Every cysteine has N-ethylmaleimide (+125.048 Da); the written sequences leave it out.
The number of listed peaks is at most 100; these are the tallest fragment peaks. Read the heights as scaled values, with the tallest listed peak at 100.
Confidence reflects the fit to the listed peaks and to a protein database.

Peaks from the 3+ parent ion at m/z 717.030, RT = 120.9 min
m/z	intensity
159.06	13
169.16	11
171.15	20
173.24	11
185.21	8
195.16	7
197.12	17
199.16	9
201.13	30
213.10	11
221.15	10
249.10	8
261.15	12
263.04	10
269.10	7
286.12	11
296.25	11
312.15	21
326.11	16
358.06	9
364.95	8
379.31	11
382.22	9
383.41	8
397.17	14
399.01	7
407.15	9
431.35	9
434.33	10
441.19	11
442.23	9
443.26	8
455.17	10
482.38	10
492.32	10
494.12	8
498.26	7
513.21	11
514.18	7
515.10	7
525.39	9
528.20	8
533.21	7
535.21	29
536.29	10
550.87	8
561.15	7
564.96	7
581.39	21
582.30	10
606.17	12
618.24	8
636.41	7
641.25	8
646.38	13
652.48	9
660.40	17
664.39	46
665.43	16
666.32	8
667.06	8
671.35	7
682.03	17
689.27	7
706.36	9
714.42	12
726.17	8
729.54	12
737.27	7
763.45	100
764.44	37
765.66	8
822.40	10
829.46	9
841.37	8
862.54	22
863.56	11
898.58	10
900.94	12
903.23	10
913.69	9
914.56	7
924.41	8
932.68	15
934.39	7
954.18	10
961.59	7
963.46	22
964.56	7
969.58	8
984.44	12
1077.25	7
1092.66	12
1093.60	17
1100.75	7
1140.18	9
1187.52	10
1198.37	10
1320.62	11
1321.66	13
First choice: VADPVVTFCETVVETSSLK, probability 0.99
Molecular formula: C95H153N21O33S
Calculated mass: 2148.0660 Da
Bonds covered: 10 of 18
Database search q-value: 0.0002
Observed mass: 2148.068 Da
Peak assignments: 171.15 [b2], 286.12 [b3], 382.22 [y7²⁺], 434.33 [y4], 482.38 [b5 or y9²⁺], 535.21 [y5], 536.29 [y5 isotope], 581.39 [b6], 582.30 [b6 isotope], 646.38 [y6-H2O], 664.39 [y6], 665.43 [y6 isotope], 763.45 [y7], 764.44 [y7 isotope], 829.46 [b8], 862.54 [y8], 863.56 [y8 isotope], 932.68 [y16²⁺], 1092.66 [y10], 1320.62 [y11]

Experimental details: The study's record names Homo sapiens and Mus musculus. Recorded for this sample: extract: in-gel tryptic digest. The peptides come from proteins digested with trypsin. Fragment spectra were generated by HCD and measured on Orbitrap Fusion Lumos. Fragment tolerance: 0.5 m/z.